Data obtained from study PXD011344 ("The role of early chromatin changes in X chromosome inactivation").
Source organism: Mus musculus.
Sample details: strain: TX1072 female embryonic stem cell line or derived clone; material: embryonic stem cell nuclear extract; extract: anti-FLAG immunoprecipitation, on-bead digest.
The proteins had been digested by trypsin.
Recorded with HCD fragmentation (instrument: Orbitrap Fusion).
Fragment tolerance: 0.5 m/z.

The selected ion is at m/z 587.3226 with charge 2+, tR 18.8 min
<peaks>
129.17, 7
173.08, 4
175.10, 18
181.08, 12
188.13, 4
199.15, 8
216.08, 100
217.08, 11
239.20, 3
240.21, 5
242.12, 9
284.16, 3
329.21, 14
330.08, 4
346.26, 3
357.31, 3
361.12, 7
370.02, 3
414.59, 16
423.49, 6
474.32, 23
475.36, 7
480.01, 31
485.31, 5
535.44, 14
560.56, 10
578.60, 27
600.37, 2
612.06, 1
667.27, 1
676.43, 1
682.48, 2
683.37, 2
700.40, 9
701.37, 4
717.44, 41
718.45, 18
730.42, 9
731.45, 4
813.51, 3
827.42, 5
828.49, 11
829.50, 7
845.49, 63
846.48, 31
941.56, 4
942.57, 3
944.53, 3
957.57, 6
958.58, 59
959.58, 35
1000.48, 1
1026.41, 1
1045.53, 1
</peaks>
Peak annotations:
| m/z | ion |
|---|---|
| 175.10 | y1 |
| 188.13 | a2 |
| 199.15 | b2-NH3 |
| 216.08 | b2 |
| 329.21 | b3 |
| 361.12 | y2 |
| 423.49 | y6²⁺ |
| 474.32 | y3 |
| 475.36 | y3 iso1 |
| 480.01 | y7²⁺ |
| 578.60 | precursor-H2O²⁺ |
| 682.48 | b6-H2O |
| 700.40 | b6 |
| 701.37 | b6 iso1 |
| 717.44 | y5 |
| 718.45 | y5 iso1 |
| 813.51 | b7 |
| 827.42 | y6-H2O |
| 828.49 | y6-NH3 |
| 829.50 | y6-NH3 iso1 |
| 845.49 | y6 |
| 846.48 | y6 iso1 |
| 941.56 | y7-NH3 |
| 942.57 | y7-NH3 iso1 |
| 958.58 | y7 |
| 959.58 | y7 iso1 |
Best candidate: SQIQKDLWR
Reliability: very strong
Modifications: none
Molecular formula: C52H84N16O15
Theoretical neutral mass: 1172.6302 Da
Matched intensity: 79%
Cleavages seen: 6 of 8
Protein match: Pleckstrin homology domain-containing family A member 7 (Plekha7, Q3UIL6)
Location: 803-811
Taxon: Mus musculus
Observed mass: 1172.631 Da
Order taken from the database: S1-Q2, K5-D6